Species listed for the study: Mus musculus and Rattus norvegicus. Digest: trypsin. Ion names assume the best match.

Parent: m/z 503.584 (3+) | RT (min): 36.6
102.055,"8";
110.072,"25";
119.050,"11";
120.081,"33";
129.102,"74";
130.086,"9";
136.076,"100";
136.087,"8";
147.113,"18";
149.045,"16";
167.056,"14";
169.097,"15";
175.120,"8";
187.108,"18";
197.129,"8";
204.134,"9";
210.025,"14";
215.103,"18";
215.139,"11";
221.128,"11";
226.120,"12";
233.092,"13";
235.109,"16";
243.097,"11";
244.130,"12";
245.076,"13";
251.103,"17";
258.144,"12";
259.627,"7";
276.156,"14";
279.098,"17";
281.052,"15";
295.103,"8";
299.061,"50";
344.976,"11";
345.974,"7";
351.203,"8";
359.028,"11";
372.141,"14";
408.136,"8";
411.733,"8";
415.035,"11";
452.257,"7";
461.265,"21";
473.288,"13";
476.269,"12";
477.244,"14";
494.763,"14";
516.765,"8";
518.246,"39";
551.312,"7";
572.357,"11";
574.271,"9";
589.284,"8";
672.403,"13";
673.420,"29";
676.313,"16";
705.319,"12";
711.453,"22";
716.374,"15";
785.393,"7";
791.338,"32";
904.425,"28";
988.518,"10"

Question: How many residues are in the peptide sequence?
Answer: Residue count: 13.

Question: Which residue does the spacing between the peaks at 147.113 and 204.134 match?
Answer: Gap 57.021: glycine (G), residue mass 57.021.

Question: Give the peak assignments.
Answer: 147.11 (y1), 204.13 (y2), 351.20 (y3), 716.37 (y6), 988.52 (y9), 494.76 (y9²⁺), 551.31 (y10²⁺), 279.10 (b2), 408.14 (b3), 129.10 (y1-H2O), 130.09 (y1-NH3), 187.11 (y2-NH3), 251.10 (a2), 258.14 (int ISG), 102.06 (imm E), 110.07 (imm H), 120.08 (imm F), 136.08 (imm Y)

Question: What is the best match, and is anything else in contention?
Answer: YDEISGKVEHFGK 99%

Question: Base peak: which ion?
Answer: It is imm Y at m/z 136.076: the immonium ion of tyrosine.